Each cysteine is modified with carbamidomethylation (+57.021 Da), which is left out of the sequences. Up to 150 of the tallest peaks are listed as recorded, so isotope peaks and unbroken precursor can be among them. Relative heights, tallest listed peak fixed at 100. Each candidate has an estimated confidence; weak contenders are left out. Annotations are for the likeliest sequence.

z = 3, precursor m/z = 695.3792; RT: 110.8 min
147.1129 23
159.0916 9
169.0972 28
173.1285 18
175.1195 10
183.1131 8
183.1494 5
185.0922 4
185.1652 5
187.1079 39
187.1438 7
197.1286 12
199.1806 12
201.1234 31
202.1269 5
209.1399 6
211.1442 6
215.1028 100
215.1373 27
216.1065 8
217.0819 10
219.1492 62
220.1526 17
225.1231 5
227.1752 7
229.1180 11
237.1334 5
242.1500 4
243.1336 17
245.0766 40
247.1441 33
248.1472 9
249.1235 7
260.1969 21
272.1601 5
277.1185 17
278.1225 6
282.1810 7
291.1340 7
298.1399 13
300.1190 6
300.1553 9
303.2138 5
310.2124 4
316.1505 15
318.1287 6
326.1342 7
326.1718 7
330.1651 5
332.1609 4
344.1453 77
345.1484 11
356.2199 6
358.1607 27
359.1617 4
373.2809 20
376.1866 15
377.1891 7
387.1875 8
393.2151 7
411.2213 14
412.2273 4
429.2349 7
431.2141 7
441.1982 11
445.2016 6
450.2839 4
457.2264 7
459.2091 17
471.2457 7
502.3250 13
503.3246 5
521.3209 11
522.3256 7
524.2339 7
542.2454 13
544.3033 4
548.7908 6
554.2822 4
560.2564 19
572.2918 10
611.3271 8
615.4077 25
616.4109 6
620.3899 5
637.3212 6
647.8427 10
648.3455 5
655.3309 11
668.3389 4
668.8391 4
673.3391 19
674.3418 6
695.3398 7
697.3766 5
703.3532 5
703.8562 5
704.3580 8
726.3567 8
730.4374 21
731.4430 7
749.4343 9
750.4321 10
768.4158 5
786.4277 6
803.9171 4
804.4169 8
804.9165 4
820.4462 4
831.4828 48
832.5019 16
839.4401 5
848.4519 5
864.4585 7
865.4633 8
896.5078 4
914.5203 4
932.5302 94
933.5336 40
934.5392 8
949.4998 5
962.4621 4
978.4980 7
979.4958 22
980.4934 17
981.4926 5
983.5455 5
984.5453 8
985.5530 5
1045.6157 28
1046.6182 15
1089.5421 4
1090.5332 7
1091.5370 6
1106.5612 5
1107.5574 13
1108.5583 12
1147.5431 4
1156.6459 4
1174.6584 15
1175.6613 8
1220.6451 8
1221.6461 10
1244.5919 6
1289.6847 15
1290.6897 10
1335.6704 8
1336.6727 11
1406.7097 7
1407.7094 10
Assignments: y1 +R at 175.12 | y9++ at 548.79 | y11++ +PT at 647.84 | y12++ +V at 697.38 | y14++ +FV at 820.45 | b2 +LP at 211.14 | b3 +A at 282.18 | a2 at 183.15 | y11++ isotope at 648.35
Proposed sequence: LPAYFVVPTPLPEDDVRR [0.90]
Calculated mass: 2083.1102 Da
Error: +2.7 ppm
Intensity explained: 3%
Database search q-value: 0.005
Measured neutral mass: 2083.116 Da

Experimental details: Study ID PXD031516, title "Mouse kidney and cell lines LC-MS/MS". The analysed material came from Mus musculus. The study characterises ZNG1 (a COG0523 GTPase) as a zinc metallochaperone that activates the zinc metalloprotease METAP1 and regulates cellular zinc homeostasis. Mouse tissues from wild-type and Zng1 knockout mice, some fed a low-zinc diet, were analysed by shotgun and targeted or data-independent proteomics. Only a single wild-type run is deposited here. The sample: genotype: wild type. The protease here was trypsin. Fragmentation: HCD.